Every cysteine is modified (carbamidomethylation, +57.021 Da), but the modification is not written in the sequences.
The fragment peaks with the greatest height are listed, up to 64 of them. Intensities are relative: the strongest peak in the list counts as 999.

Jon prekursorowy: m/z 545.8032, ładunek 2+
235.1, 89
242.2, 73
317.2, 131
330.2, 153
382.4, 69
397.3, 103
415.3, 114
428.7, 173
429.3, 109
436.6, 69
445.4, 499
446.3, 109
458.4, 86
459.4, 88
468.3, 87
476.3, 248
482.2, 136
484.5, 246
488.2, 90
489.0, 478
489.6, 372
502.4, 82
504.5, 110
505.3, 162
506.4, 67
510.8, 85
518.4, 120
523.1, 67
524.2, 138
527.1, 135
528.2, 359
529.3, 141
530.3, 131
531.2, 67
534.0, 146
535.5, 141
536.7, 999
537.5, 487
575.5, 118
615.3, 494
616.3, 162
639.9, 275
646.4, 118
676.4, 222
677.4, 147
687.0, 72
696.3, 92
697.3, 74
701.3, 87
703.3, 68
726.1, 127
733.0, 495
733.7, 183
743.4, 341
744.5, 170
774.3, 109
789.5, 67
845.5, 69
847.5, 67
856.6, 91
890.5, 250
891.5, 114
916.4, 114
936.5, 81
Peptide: FSLQAVQAAR - very high, 99%
Modified residues: none
Calculated monoisotopic mass: 1089.5931 Da
Mass error: -1.1 ppm
Share of listed intensity explained: 36%
Protein: Uncharacterized protein (KP509_25G000400, A0A8T2RPT4)
Protein positions: 291-300
Protein's organism: Ceratopteris richardii
Residues the ladder does not order: F1-S2, A5-V6
Fragment matches:
235.1, 89 = b2
242.2, 73 = ?
317.2, 131 = y3
330.2, 153 = b3-H2O
382.4, 69 = ?
397.3, 103 = ?
415.3, 114 = ?
428.7, 173 = ?
429.3, 109 = ?
436.6, 69 = ?
445.4, 499 = y4
446.3, 109 = y4 iso1
458.4, 86 = b4-H2O
459.4, 88 = ?
468.3, 87 = ?
476.3, 248 = b4
482.2, 136 = ?
484.5, 246 = ?
488.2, 90 = ?
489.0, 478 = ?
489.6, 372 = ?
502.4, 82 = ?
504.5, 110 = ?
505.3, 162 = ?
506.4, 67 = ?
510.8, 85 = ?
518.4, 120 = ?
523.1, 67 = ?
524.2, 138 = ?
527.1, 135 = ?
528.2, 359 = ?
529.3, 141 = ?
530.3, 131 = ?
531.2, 67 = ?
534.0, 146 = ?
535.5, 141 = ?
536.7, 999 = p-H2O 2+
537.5, 487 = ?
575.5, 118 = ?
615.3, 494 = y6
616.3, 162 = y6 iso1
639.9, 275 = ?
646.4, 118 = b6
676.4, 222 = ?
677.4, 147 = ?
687.0, 72 = ?
696.3, 92 = ?
697.3, 74 = ?
701.3, 87 = ?
703.3, 68 = ?
726.1, 127 = ?
733.0, 495 = ?
733.7, 183 = ?
743.4, 341 = y7
744.5, 170 = y7 iso1
774.3, 109 = b7
789.5, 67 = ?
845.5, 69 = b8
847.5, 67 = ?
856.6, 91 = y8
890.5, 250 = ?
891.5, 114 = ?
916.4, 114 = b9
936.5, 81 = ?

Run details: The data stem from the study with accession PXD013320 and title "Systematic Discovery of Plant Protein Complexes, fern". The sample comes from Ceratopteris richardii. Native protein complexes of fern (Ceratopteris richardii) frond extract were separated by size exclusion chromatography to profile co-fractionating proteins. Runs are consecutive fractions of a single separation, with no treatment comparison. Sample details: run type: fraction series; material: frond extract; extract: native extract, size exclusion chromatography. Cleavage enzyme: trypsin. For these measurements the instrument was Orbitrap Fusion. Fragments were measured at unit resolution, so match them within 0.5 m/z.